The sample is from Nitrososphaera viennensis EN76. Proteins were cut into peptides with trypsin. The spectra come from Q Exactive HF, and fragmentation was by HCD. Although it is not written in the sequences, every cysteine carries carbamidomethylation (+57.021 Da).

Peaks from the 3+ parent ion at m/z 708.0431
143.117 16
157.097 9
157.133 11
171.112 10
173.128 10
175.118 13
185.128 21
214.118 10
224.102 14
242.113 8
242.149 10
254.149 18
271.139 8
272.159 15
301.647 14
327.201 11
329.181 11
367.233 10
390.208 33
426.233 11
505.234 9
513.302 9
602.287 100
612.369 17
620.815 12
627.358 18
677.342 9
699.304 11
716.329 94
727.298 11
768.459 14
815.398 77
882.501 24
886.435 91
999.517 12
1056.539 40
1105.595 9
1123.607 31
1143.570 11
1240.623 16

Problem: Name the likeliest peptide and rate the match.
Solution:
1. IASIQVGVNPSGIAVNPDTNR	0.99

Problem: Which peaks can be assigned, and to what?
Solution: 175.12 is y_1+, 390.21 is y_3+, 505.23 is y_4+, 602.29 is y_5+, 301.65 is y_5++, 716.33 is y_6+, 815.40 is y_7+, 886.44 is y_8+, 999.52 is y_9+, 1056.54 is y_10+, 1143.57 is y_11+, 1240.62 is y_12+, 620.82 is y_12++, 185.13 is b_2+, 272.16 is b_3+, 513.30 is b_5+, 612.37 is b_6+, 768.46 is b_8+, 882.50 is b_9+, 1123.61 is b_12+, 699.30 is y_6-NH3+, 254.15 is b_3-H2O+, 367.23 is b_4-H2O+, 1105.60 is b_12-H2O+, 157.13 is a_2+, 143.12 is internal-GI-CO, 157.10 is internal-VG, 171.11 is internal-GI, 214.12 is internal-VN, 224.10 is internal-PSG-H2O, 242.11 is internal-PSG, 242.15 is internal-IQ, 271.14 is internal-GVN, 329.18 is internal-SIQ, 426.23 is internal-PSGIA